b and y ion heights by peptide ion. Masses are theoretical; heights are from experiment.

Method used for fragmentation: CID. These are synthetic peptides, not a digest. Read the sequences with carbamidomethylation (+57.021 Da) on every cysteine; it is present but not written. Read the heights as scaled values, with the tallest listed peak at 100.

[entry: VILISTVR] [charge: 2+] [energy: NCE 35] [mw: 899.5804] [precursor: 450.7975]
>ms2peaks
175.119|8 y1
213.160|38 b2
274.187|2 y2
326.244|17 b3
344.721|7 y6^2+
375.235|6 y3
401.263|2 y7^2+
439.328|18 b4
462.267|28 y4
526.360|4 b5
575.351|26 y5
627.408|1 b6
688.435|100 y6
//

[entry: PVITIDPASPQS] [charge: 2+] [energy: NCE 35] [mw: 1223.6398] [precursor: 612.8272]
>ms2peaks
197.128|2 b2
234.108|1 y2
310.213|4 b3
331.161|48 y3
411.260|3 b4
418.193|17 y4
489.230|2 y5
524.344|33 b5
586.283|76 y6
639.371|73 b6
701.310|52 y7
807.461|34 b8
814.394|2 y8
894.493|100 b9
915.442|9 y9
1119.604|1 b11
//

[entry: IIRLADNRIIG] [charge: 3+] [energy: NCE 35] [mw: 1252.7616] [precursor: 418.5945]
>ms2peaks
189.123|4 y2
227.175|4 b2
284.202|3 b5^2+
341.716|8 b6^2+
344.193|1 y6^2+
383.277|2 b3
398.737|2 b7^2+
458.309|2 y4
476.788|16 b8^2+
514.304|68 y9^2+
533.330|100 b9^2+
567.398|2 b5
570.846|46 y10^2+
572.352|11 y5
589.872|30 b10^2+
682.425|4 b6
687.378|6 y6
//

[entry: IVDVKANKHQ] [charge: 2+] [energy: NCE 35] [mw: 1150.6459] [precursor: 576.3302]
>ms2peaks
213.160|15 b2
284.135|52 y2
328.187|52 b3
363.206|10 y6^2+
370.719|2 b7^2+
412.741|80 y7^2+
427.255|18 b4
434.766|3 b8^2+
470.254|80 y8^2+
503.296|56 b9^2+
519.788|100 y9^2+
526.273|11 y4
555.350|15 b5
597.310|61 y5
626.387|16 b6
725.405|69 y6
740.430|16 b7
824.474|26 y7
868.525|82 b8
939.501|46 y8
1005.584|20 b9
1038.569|13 y9
//

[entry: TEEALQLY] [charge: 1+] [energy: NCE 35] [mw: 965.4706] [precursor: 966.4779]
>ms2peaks
360.140|3 b3
423.224|8 y3
431.177|5 b4
536.308|3 y4
544.261|16 b5
607.345|2 y5
672.320|39 b6
736.388|4 y6
785.404|100 b7
//

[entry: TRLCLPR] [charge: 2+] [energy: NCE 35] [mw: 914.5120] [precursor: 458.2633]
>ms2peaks
175.119|17 y1
258.156|13 b2
272.172|27 y2
273.147|4 y4^2+
322.681|2 b5^2+
329.689|3 y5^2+
371.240|6 b3
385.256|17 y3
407.739|14 y6^2+
531.271|15 b4
545.286|43 y4
644.355|75 b5
658.370|100 y5
741.408|14 b6
//

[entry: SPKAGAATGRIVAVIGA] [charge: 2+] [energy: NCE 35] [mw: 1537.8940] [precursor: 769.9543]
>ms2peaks
260.160|1 y3
313.187|1 b3
384.224|2 b4
430.266|1 y5
512.283|3 b6
555.325|4 b12^2+
583.320|3 b7
590.844|18 b13^2+
640.378|64 b14^2+
642.419|2 y7
677.912|13 y15^2+
684.367|3 b8
696.920|100 b15^2+
725.430|22 b16^2+
726.438|15 y16^2+
741.389|2 b9
798.520|1 y8
855.541|4 y9
897.490|2 b10
956.589|4 y10
1010.574|4 b11
1027.626|5 y11
1098.663|2 y12
1109.643|10 b12
1155.684|6 y13
1180.680|5 b13
1226.722|4 y14
1279.748|5 b14
//